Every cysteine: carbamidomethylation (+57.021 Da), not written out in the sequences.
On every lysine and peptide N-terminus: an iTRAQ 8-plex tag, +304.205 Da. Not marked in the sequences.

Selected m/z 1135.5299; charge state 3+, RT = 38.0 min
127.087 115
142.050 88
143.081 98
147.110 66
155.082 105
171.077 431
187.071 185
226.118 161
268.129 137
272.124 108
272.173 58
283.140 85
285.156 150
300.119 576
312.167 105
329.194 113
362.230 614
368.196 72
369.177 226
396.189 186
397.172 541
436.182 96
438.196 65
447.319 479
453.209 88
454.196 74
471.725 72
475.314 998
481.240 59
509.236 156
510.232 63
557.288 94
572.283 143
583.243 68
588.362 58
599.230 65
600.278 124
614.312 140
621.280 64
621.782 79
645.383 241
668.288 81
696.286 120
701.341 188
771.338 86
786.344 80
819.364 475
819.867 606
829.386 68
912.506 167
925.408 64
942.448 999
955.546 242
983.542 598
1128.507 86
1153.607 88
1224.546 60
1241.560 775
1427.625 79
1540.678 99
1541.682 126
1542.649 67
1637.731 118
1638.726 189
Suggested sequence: GLP[Oxidation]GPP[Oxidation]GAP[Oxidation]GPQGFQGPP[Oxidation]GEP[Oxidation]GEP[Oxidation]GASGPMGPR
Estimated confidence: 0.65
Not ruled out: none of these (0.35)
Measured neutral mass: 3403.568 Da
Peak identities: 942.448 -> y10 | 475.314 -> b2 | 1241.560 -> y13 | 362.230 -> b1 | 819.867 -> y17++ iso1 | 983.542 -> b8 | 300.119 -> int. P[Oxidation]GE | 397.172 -> int. PP[Oxidation]GE | 447.319 -> a2 | 819.364 -> y17++ | 171.077 -> int. P[Oxidation]G | 955.546 -> a8 | 645.383 -> b4 | 1638.726 -> y17 iso1 | 701.341 -> y7 | 396.189 -> int. P[Oxidation]GPQ | 187.071 -> int. GE | 912.506 -> b7 | 226.118 -> int. PQ | 509.236 -> int. P[Oxidation]GPP[Oxidation]GA | 614.312 -> y6 | 268.129 -> int. P[Oxidation]GP | 1541.682 -> y16 iso1 | 600.278 -> int. P[Oxidation]GPQGF | 1637.731 -> y17 | 127.087 -> int. GP-CO | 329.194 -> y3 | 312.167 -> y3-NH3 | 155.082 -> int. GP | 1540.678 -> y16 | 143.081 -> int. P[Oxidation]G-CO | 557.288 -> y5 | 453.209 -> int. P[Oxidation]GPQG | 1153.607 -> b10 | 1128.507 -> y12 | 283.140 -> int. GPQ | 621.782 -> y13++ iso1 | 1427.625 -> y15 | 471.725 -> y10++ | 829.386 -> y9 | 438.196 -> int. P[Oxidation]GPP[Oxidation]G | 599.230 -> int. P[Oxidation]GEP[Oxidation]GE | 925.408 -> y10-NH3 | 621.280 -> y13++ | 1224.546 -> y13-NH3 | 588.362 -> b3 | 272.173 -> y2

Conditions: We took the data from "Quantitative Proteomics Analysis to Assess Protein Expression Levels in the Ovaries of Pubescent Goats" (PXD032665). Organism(s): Capra hircus. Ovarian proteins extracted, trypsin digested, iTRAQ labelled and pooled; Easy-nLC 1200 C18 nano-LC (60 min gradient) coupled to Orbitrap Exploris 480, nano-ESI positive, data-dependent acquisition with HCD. Conditions of this sample: strain: Anhui white goat; material: ovary; itraq mix: prepubertal and pubertal ovaries. Protease used: trypsin.